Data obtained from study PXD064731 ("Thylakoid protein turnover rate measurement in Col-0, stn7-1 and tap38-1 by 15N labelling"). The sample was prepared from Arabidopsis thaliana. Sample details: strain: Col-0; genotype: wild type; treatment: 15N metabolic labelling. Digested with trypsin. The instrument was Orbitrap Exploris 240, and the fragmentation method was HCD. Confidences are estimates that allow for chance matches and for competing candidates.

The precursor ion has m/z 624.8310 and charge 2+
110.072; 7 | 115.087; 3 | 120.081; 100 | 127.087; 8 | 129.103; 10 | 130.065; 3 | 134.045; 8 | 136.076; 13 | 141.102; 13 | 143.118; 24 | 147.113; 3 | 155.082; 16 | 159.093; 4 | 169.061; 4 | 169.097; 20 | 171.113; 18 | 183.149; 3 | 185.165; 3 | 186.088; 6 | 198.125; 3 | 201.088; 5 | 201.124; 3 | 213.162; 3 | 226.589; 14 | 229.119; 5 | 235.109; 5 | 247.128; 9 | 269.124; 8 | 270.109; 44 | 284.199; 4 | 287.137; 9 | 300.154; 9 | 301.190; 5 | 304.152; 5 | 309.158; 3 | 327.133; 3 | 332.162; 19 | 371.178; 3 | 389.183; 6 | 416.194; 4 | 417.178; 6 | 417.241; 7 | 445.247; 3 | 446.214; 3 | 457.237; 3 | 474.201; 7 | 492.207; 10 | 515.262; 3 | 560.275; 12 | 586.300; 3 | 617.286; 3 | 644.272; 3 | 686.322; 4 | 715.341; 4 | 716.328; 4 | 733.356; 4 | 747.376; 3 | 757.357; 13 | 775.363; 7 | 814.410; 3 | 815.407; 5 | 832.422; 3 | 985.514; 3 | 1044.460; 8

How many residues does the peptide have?
The peptide has 12 residues.

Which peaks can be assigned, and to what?
mz,ion
134.045,y1 +D
247.128,y2 +L
304.152,y3 +G
417.241,y4 +L
186.088,b2 +AN
287.137,b3 +T
733.356,b7
832.422,b8 +V
229.119,y2-H2O
169.061,b2-NH3
269.124,b3-H2O
270.109,b3-NH3
416.194,b4-H2O
417.178,b4-NH3
515.262,b5-H2O
586.300,b6-H2O
715.341,b7-H2O
716.328,b7-NH3
814.410,b8-H2O
815.407,b8-NH3
985.514,b10-NH3
143.118,VA-CO internal
171.113,VA internal
185.165,VL-CO internal
201.088,AE internal
213.162,VL internal
284.199,LGL internal
120.081,F immonium

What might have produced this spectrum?
ANTFVAEVLGLD
Reliability: 99%
Could also be: none in contention

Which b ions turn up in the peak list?
b2, b3, b7 and b8.